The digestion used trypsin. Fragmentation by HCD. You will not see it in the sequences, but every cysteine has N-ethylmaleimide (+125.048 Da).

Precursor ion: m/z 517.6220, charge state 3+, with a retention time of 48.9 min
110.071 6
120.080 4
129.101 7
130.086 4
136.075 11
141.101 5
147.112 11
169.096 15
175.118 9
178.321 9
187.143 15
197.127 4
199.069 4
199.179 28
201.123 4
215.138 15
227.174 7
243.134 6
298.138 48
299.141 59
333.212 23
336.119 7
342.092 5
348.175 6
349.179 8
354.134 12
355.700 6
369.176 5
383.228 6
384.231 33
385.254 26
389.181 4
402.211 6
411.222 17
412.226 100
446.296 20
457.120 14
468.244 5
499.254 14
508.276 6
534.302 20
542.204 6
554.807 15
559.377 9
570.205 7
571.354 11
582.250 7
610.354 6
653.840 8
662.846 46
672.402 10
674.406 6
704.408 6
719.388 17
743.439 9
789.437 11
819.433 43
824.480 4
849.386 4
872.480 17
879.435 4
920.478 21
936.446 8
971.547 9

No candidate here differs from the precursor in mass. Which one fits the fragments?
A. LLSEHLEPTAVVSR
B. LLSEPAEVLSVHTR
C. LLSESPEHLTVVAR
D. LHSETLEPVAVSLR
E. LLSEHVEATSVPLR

The answer is E. Matched b and y ions per candidate: 6 for A, 5 for B, 5 for C, 2 for D and 11 for E.

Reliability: confident, 99%
Explained peaks:
immonium H 110.071
y1 175.118
a2 199.179
b2 227.174
y3 385.254
y10^2+ 554.807
y5 571.354
y12-H2O^2+ 653.840
y12^2+ 662.846
y6 672.402
y13^2+ 719.388
y7 743.439
y8 872.480
y9 971.547